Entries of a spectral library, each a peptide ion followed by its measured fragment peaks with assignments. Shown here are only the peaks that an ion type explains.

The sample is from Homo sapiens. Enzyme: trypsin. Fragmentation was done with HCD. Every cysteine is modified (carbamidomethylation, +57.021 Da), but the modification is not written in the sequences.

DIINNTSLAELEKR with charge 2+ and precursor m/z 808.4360
175.119 / 560 y1
201.124 / 1000 a2
216.098 / 142 int. NT
228.135 / 268 int. IN
229.094 / 150 int. NN
229.119 / 993 b2
272.160 / 114 int. SLA
303.215 / 332 y2
341.219 / 403 int. IIN
342.203 / 283 b3
432.258 / 135 y3
545.342 / 179 y4
580.819 / 129 y10^2
629.332 / 120 y11-17^2
637.839 / 393 y11^2
674.385 / 252 y5
685.870 / 173 y12-17^2
694.377 / 377 y12^2
745.422 / 434 y6
799.429 / 183 precursor-18^2
799.929 / 274 precursor-17^2
858.508 / 246 y7
945.540 / 653 y8
1046.588 / 521 y9
1143.595 / 123 y10-17
1160.632 / 468 y10
1257.642 / 313 y11-17
1274.674 / 711 y11
1387.748 / 165 y12
Estimated confidence: very strong

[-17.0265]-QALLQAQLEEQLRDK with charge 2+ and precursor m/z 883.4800
101.071 / 436 imm(Q)
102.055 / 117 imm(E)
129.102 / 1000 y1-18
130.086 / 247 y1-17
147.113 / 346 y1
155.081 / 102 a2
268.165 / 150 a3
296.160 / 400 b3
381.249 / 578 a4
409.245 / 457 b4
537.308 / 130 b5
608.338 / 450 b6
659.379 / 282 y5
788.424 / 323 y6
917.461 / 422 y7
1030.555 / 519 y8
1141.591 / 100 y9-17
1158.600 / 315 y9
1229.647 / 792 y10
1357.700 / 121 y11
Estimated confidence: very strong

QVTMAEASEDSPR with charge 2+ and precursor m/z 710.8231
175.120 / 114 y1
200.140 / 870 a2
201.087 / 76 int. AE
205.100 / 55 int. TM-28
210.124 / 255 b2-18
211.109 / 130 b2-17
228.135 / 355 b2
233.096 / 57 int. TM
255.147 / 192 y2-17
272.126 / 61 int. AEA
272.172 / 126 y2
311.171 / 333 b3-18
312.155 / 594 b3-17
329.184 / 196 b3
359.204 / 1000 y3
443.199 / 303 b4-17
474.230 / 72 y4
603.269 / 82 y5
642.297 / 65 b6-18
690.304 / 533 y6
701.815 / 74 precursor-18^2
761.348 / 678 y7
890.385 / 349 y8
961.416 / 461 y9
1092.462 / 115 y10
1193.515 / 649 y11
Estimated confidence: very strong